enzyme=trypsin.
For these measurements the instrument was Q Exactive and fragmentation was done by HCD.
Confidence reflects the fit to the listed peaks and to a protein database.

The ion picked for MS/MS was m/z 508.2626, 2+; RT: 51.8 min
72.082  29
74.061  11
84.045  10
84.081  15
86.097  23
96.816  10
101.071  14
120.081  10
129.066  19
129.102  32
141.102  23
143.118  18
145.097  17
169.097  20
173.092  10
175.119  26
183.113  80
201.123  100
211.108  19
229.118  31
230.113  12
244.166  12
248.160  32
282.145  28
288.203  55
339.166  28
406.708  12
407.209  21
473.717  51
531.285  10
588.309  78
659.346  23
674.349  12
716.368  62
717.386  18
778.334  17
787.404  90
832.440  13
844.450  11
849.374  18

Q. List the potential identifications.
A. {"EVAGAGQDIR": "firm"}

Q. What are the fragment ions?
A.
| m/z | ion |
|---|---|
| 175.119 | y1 |
| 288.203 | y2 |
| 531.285 | y4 |
| 588.309 | y5 |
| 659.346 | y6 |
| 716.368 | y7 |
| 787.404 | y8 |
| 229.118 | b2 |
| 211.108 | b2-18 |
| 282.145 | b3-18 |
| 339.166 | b4-18 |
| 201.123 | a2 |
| 129.066 | AG internal |
| 72.082 | immonium V |
| 84.045 | immonium E-18 |
| 86.097 | immonium L/I |
| 101.071 | immonium Q |

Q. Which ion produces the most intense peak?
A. m/z 201.123 represents a2, namely the first 2 residues (EV), charge 1+, minus CO.

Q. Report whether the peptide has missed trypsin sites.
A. No missed sites.